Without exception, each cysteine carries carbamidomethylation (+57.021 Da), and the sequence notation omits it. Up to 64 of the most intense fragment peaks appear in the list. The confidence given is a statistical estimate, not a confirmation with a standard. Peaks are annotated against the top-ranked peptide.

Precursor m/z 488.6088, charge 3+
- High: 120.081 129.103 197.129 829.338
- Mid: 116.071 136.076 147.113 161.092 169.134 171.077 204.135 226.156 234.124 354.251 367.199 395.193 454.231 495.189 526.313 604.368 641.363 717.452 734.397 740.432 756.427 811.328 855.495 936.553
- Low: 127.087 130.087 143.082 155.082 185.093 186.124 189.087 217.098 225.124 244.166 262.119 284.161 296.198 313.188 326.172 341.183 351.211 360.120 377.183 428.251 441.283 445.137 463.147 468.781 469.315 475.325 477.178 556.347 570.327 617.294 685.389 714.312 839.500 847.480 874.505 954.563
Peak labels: 116.071 [y1+ +P]; 244.166 [y2+ +K]; 469.315 [y4+ +PK]; 556.347 [y5+ +S]; 685.389 [y6+ +E]; 756.427 [y7+ +A]; 855.495 [y8+ +V]; 428.251 [y8++]; 954.563 [y9+ +V]; 526.313 [y10++ +P]; 225.124 [b2+ +[Glu->pyro-Glu]-EL]; 326.172 [b3+ +T]; 226.156 [y2-H2O+]; 354.251 [y3-H2O+]; 936.553 [y9-H2O+]; 468.781 [y9-H2O++]; 395.193 [b4-H2O+]; 197.129 [a2+]; 284.161 [int. SPV]; 296.198 [int. PVV]; 313.188 [int. SPK]; 441.283 [int. SPKK]
Interpretation: [Glu->pyro-Glu]-ELTSPVVAESPKKP (very high)
PTMs: cyclisation to pyroglutamate on the N-terminus; Chemical formula: C66H110N16O21; Mass error: +1.0 ppm; Bond coverage: 11 of 13; From protein: Outer surface protein C (ospC, P0DW54); Location: 199-212; Taxon: Borreliella burgdorferi; Observed mass: 1462.805 Da

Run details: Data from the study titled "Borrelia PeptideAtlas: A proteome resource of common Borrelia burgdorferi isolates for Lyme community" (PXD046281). Material from Borreliella burgdorferi was analysed.